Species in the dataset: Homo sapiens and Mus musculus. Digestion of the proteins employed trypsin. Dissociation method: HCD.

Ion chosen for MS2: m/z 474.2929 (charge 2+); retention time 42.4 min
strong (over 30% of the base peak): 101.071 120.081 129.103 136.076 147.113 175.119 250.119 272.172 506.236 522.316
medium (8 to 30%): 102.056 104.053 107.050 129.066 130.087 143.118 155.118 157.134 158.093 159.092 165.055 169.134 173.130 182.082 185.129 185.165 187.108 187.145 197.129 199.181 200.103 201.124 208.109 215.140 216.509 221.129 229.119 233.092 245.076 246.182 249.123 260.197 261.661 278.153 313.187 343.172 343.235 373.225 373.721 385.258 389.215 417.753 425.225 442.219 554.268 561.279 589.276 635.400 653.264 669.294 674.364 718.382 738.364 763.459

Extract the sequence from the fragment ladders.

The precursor sits at m/z 474.2929 with charge 2+, so the neutral mass is 946.571 Da.

The y ions, taken from the C-terminus, build up from water plus a proton (19.018):
y1 175.119: +156.101 = R
y2 272.172: +97.053 = P
y3 385.258: +113.086 = L/I
y4 522.316: +137.058 = H
y5 635.400: +113.084 = L/I
y6 763.459: +128.059 = Q
Whole peptide (MH+) minus the last y ion: 184.12 = perhaps A + L/I (order unknown)

b series, N-terminal end first, starting from the mass of a proton (1.007):
b2 185.129: +184.122 = perhaps A + L/I (order unknown)
b3 313.187: +128.058 = Q

Together the steps give [gap 184.122]QLHLPR, with each open stretch written as its mass. L stands for leucine or isoleucine, which have the same mass.

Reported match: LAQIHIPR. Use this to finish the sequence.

The gap of 184.122 is LA, calculated 184.121.
Whole peptide: calculated 946.571 Da, measured 946.571.

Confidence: near certain
Matched peaks:
101.071,Q immonium
157.134,a2
158.093,y1-NH3
175.119,y1
185.129,b2
261.661,y4^2+
272.172,y2
313.187,b3
373.721,y6-NH3^2+
385.258,y3
417.753,y7^2+
522.316,y4
635.400,y5
763.459,y6